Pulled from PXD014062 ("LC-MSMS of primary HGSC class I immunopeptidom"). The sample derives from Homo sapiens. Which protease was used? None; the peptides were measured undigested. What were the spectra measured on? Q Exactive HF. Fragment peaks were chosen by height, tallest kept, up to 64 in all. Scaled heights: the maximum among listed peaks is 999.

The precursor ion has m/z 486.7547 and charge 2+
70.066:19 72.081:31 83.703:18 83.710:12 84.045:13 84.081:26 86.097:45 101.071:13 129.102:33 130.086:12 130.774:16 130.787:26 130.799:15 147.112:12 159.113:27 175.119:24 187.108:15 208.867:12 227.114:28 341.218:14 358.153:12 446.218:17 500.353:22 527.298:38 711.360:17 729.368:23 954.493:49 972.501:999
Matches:
1. SRMAPPASR, probability 90%
Bonds covered: 4 of 8
Order not shown by the fragments: S1-R2, M3-A4, P5-A7
Explained peaks:
* 175.119 = y1
* 527.298 = y5
* 729.368 = y7
* 446.218 = b4
* 711.360 = b7
* 227.114 = b2-NH3
* 358.153 = b3-NH3
* 972.501 = prec
* 70.066 = P immonium